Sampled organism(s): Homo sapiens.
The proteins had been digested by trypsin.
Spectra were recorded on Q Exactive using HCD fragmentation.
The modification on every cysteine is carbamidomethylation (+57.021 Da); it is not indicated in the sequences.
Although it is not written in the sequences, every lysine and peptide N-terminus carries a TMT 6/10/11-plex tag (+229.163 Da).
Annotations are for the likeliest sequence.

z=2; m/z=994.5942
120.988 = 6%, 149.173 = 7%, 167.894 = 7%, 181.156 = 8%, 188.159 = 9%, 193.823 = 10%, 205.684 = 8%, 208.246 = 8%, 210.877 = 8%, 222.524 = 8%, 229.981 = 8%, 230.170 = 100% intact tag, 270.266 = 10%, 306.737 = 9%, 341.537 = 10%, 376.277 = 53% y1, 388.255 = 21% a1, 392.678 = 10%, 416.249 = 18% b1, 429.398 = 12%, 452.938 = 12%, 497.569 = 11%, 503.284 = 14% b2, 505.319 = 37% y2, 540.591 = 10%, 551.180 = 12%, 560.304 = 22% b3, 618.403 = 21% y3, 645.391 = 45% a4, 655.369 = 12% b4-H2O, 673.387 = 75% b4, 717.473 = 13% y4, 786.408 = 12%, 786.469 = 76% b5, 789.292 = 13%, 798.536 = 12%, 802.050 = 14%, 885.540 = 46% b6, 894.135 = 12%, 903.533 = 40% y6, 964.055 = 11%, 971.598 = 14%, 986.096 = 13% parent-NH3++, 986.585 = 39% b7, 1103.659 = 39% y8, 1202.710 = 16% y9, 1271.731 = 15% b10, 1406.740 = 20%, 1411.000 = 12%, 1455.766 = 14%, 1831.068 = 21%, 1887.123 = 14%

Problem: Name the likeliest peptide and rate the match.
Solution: WSGLLVTVGEVLEK - firm, 99%

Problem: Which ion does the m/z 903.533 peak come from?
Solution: The peak at m/z 903.533 comes from y6, that is, the last 6 residues (GEVLEK), charge 1+.

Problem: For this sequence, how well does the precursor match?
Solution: m/z (calc) = 994.5953; error = -1.1 ppm.